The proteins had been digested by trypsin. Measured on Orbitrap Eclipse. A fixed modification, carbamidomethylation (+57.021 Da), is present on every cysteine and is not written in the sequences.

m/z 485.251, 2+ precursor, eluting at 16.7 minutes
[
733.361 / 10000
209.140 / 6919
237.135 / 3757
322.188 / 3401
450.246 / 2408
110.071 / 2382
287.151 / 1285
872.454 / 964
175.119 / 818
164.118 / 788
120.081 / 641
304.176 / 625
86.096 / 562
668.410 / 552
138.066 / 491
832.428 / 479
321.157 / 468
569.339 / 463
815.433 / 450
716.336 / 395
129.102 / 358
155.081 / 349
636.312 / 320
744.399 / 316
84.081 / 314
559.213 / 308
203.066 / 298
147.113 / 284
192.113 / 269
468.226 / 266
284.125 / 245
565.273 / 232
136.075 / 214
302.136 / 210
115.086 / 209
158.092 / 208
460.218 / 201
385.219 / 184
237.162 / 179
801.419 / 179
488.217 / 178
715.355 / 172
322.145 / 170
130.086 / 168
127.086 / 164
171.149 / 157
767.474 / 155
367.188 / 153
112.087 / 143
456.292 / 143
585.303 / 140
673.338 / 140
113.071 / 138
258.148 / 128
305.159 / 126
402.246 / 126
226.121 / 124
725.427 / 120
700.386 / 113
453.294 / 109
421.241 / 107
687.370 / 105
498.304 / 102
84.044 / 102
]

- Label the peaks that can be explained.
  110.071 -> immonium H | 112.087 -> immonium R-NH3 | 120.081 -> immonium F | 158.092 -> y1-NH3+ | 175.119 -> y1+ | 209.140 -> a2+ | 237.135 -> b2+ | 284.125 -> int(PAD) | 367.188 -> y7++ | 450.246 -> y4+ | 488.217 -> int(PADGF) | 565.273 -> y5+ | 636.312 -> y6+ | 715.355 -> y7-H2O+ | 716.336 -> y7-NH3+ | 733.361 -> y7+ | 832.428 -> y8+

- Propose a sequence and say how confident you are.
  HVPADGFAR (confidence 0.95)

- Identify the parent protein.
  Protein SEY1 homolog (TGME49_314970, S8G2I6), residues 274 to 282.

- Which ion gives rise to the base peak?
  What appears at m/z 733.361 is y7+, namely the last 7 residues (PADGFAR), charge 1+.

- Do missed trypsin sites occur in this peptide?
  No missed cleavages.

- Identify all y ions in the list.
  y1, y4, y5, y6, y7 and y8.